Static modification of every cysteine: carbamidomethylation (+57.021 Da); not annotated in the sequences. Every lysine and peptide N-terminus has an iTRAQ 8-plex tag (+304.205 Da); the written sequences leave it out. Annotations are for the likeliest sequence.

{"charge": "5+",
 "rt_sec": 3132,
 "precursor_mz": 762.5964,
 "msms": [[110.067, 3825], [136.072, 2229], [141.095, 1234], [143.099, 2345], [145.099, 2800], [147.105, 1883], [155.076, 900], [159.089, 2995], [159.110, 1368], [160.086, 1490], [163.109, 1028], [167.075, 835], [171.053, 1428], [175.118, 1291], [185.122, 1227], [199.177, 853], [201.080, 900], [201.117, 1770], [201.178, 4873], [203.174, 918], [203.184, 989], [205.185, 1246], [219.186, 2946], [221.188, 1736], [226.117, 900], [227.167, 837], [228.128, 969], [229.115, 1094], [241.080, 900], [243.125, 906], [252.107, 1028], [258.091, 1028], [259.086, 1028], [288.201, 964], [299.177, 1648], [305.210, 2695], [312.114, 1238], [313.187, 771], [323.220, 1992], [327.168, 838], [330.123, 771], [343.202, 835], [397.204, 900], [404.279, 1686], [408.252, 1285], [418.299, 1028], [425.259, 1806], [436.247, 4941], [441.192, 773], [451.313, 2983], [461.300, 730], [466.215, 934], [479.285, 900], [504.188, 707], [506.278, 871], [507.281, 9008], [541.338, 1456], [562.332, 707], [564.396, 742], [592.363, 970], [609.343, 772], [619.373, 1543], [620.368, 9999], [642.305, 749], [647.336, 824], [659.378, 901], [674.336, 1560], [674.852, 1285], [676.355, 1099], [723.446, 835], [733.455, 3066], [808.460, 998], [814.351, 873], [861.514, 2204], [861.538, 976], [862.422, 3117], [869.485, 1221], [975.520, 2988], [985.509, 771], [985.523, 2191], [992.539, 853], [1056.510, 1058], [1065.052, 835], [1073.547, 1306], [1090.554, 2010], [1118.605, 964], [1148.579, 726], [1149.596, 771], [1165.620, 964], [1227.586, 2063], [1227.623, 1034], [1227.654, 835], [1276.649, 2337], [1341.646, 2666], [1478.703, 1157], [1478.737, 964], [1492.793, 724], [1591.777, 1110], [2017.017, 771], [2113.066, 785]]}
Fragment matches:
m/z 175.118: y1
m/z 288.201: y2
m/z 305.210: tag ion
m/z 313.187: QAL internal
m/z 408.252: a1
m/z 425.259: y3
m/z 436.247: b1
m/z 479.285: a2
m/z 507.281: b2
m/z 562.332: y4
m/z 620.368: b3
m/z 676.355: y5
m/z 733.455: b4
m/z 861.514: b5
m/z 862.422: y7
m/z 975.520: y8
m/z 992.539: b6
m/z 1065.052: y18-NH3++
m/z 1073.547: y18++
m/z 1090.554: y9
m/z 1118.605: b8-H2O
m/z 1149.596: y20-H2O++
m/z 1227.586: y10
m/z 1341.646: y11
m/z 1478.703: y12
m/z 1591.777: y13
Putative IDs:
* MALIQMGSVEEAVQALIELHNHDLGENHHLR (almost certain)
Mods: only the fixed ones | Elemental formula: C157[13C]7H266N49[15N]O50S2 | Monoisotopic mass: 3807.9456 Da | Matched intensity: 38% | Bonds covered: 19 of 30 | Residues the ladder does not order: G7-V13, Q14-E18, G25-E26

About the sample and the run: Taxon: Mus musculus. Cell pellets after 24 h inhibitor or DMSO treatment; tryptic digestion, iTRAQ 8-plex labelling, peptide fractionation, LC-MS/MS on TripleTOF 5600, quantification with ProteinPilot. Experimental condition: material: cultured fibroblast cells; time: 24 h treatment; medium: DMEM with 10% fetal bovine serum; mixed in run: normal NIH-3T3 and Ras-transformed NIH-3T3 cells treated with vehicle (DMSO), geldanamycin, PU-H71 or pochoxime A. Peptides were produced with trypsin as the protease. What were the spectra measured on? TripleTOF 5600.